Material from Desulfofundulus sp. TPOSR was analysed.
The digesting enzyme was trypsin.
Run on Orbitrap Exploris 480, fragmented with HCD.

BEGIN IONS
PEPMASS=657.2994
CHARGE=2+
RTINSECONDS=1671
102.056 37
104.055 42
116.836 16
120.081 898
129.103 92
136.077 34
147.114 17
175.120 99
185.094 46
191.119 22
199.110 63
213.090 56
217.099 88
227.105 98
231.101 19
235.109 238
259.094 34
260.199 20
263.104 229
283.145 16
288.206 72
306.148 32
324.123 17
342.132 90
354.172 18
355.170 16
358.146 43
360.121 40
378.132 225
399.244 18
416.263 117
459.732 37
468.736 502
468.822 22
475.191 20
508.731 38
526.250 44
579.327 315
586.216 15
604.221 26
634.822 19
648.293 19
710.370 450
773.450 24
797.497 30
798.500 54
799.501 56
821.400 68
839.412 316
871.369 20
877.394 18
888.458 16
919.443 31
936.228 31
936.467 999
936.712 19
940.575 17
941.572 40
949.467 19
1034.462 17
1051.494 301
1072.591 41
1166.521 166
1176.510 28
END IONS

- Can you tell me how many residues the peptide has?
  10 amino acid residues.

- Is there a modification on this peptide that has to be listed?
  Negative.

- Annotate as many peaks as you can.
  {"y1": 175.120, "y2": 288.206, "y3": 416.263, "y4": 579.327, "y5": 710.370, "y6": 839.412, "y7": 936.467, "y7^2": 468.736, "y8": 1051.494, "y8^2": 526.250, "y9": 1166.521, "b2": 263.104, "b3": 378.132, "y6-H2O": 821.400, "y7-NH3": 919.443, "y7-H2O^2": 459.732, "y8-NH3": 1034.462, "b3-H2O": 360.121, "b5-H2O": 586.216, "a2": 235.109, "precursor-H2O^2": 648.293, "internal DP-CO": 185.094, "internal PE-CO": 199.110, "internal DP": 213.090, "internal PE": 227.105, "internal DPE-H2O": 324.123, "internal DPE": 342.132, "internal PEM": 358.146, "immonium E": 102.056, "immonium M": 104.055, "immonium F": 120.081, "immonium Y": 136.077}

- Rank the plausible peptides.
  FDDPEMYQLR
Match confidence: 99%

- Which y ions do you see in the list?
  y1, y2, y3, y4, y5, y6, y7, y8 and y9.

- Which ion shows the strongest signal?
  m/z 936.467 is y7: the last 7 residues (PEMYQLR), charge 1+.